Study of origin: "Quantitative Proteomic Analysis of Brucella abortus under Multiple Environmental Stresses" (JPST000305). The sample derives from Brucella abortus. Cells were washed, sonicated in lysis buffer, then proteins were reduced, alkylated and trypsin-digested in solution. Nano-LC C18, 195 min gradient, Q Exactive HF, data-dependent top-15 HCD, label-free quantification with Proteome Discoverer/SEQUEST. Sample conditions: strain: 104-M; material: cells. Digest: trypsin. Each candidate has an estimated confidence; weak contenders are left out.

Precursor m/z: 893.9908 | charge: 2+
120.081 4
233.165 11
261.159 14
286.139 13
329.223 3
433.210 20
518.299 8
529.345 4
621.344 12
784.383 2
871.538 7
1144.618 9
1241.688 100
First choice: FLGDIPGSETQIAVALR (90%)
Mods: none | Formula: C80H131N21O25 | Monoisotopic mass: 1785.9625 Da | Precursor error: +2.5 ppm | Matched intensity: 94% | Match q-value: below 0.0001 | Protein match: Amino acid ABC transporter, periplasmic amino acid-binding protein (BruAb2_0594, Q578C7) | Residues: 205-221 | Species: Brucella abortus | Measured neutral mass: 1785.967 Da | Order taken from the database: F1-L2, G3-D4, G7-E9, T10-I12, A13-R17
Peak assignments:
120.081 4 imm. F
233.165 11 a2
261.159 14 b2
286.139 13 int LGD
329.223 3 ?
433.210 20 b4
518.299 8 ?
529.345 4 y5
621.344 12 y12²⁺
784.383 2 ?
871.538 7 y8
1144.618 9 y11
1241.688 100 y12